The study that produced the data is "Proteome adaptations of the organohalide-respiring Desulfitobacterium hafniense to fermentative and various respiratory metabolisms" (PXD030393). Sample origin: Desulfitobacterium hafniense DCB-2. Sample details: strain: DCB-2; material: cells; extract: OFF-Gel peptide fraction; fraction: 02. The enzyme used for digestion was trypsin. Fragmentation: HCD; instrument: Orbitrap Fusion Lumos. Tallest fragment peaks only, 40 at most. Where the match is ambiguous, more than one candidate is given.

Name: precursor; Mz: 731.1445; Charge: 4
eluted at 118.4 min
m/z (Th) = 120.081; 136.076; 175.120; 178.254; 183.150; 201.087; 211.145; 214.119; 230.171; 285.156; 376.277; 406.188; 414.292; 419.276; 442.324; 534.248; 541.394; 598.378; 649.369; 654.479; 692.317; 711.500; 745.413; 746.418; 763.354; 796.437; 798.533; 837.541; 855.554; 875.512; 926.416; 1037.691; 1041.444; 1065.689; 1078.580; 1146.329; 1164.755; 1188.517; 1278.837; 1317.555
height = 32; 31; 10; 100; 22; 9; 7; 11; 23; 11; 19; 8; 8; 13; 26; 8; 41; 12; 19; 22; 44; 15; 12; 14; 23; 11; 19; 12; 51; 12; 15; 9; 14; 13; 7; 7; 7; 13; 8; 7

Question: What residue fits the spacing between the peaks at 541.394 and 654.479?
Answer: The interval measures 113.085 and matches leucine or isoleucine (L/I), residue mass 113.084.

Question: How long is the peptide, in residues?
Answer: Number of residues: 26.

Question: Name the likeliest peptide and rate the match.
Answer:
1. [TMT6plex]-VLVIGSGPIVIGQAAEFDYAGTQAC[Carbamidomethyl]R	99%

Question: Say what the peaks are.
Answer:
- 120.08: immonium F
- 136.08: immonium Y
- 175.12: y1
- 183.15: internal PI-CO
- 201.09: internal AE
- 211.15: internal PI
- 230.17: cleaved tag
- 406.19: y3
- 442.32: b2
- 534.25: y4
- 541.39: b3
- 654.48: b4
- 692.32: y6
- 711.50: b5
- 763.35: y7
- 798.53: b6
- 837.54: b7-H2O
- 855.55: b7
- 926.42: y8
- 1037.69: a9
- 1041.44: y9
- 1065.69: b9
- 1164.76: b10
- 1188.52: y10
- 1317.56: y11

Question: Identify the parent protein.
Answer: Carbamoyl phosphate synthase large chain (carB, B8FT10), residues 16 to 41.

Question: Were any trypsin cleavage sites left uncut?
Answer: None were missed.

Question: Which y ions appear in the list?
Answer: y1, y3, y4, y6, y7, y8, y9, y10 and y11.